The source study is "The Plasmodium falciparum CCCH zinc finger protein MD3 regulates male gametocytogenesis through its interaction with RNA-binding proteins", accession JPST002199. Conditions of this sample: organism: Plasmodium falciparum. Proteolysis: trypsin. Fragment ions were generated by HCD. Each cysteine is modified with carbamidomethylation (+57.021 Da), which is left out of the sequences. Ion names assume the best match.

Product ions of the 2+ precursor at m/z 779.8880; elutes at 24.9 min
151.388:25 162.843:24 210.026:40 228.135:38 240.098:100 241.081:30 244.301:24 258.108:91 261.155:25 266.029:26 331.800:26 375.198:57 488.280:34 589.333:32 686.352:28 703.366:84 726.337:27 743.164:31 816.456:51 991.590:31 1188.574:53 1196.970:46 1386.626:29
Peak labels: 240.098: b2-H2O, 258.108: b2, 703.366: y6, 375.198: y3, 1188.574: y10, 816.456: y7, 228.135: int IN, 488.280: y4, 589.333: y5, 241.081: b2-NH3, 686.352: y6-NH3, 261.155: y2
Call: EQINEEINTLNNK (99%)
Theoretical neutral mass: 1557.7635 Da
Mass error: -1.3 ppm
Share of listed intensity explained: 66%
Bonds covered: 8 of 12
Neutral mass: 1557.761 Da
Order not fixed by the main ion series: E1-Q2, N4-E6, N12-K13